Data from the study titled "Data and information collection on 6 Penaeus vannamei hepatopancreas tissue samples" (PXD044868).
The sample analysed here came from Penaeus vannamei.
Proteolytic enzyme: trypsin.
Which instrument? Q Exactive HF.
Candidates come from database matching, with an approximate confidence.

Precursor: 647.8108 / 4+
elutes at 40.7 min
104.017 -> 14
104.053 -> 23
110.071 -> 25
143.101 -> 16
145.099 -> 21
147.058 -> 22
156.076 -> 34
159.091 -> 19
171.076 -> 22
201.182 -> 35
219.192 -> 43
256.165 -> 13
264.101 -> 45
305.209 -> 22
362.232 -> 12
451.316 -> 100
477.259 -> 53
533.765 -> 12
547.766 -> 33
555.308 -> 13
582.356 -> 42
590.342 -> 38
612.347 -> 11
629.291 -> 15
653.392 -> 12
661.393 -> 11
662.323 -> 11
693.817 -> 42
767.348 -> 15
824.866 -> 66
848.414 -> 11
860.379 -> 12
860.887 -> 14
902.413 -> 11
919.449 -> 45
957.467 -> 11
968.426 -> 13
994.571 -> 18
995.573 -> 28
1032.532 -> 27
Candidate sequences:
  [iTRAQ8plex]-SYLC[Carbamidomethyl]EHYEFDATDAMK[iTRAQ8plex] (high)
Elemental formula: C100[13C]14H170N26[15N]2O36S2 | Monoisotopic mass: 2587.2184 Da | Observed mass: 2587.214 Da
Assigned peaks: [(104.053, "imm(M)"), (110.071, "imm(H)"), (305.209, "whole tag"), (451.316, "y1"), (547.766, "b6++"), (555.308, "b2"), (582.356, "y2"), (629.291, "b7++"), (653.392, "y3"), (693.817, "b8++"), (767.348, "b9++"), (824.866, "b10++"), (860.379, "b11++"), (860.887, "b11++ M+1"), (957.467, "b5"), (968.426, "b13++")]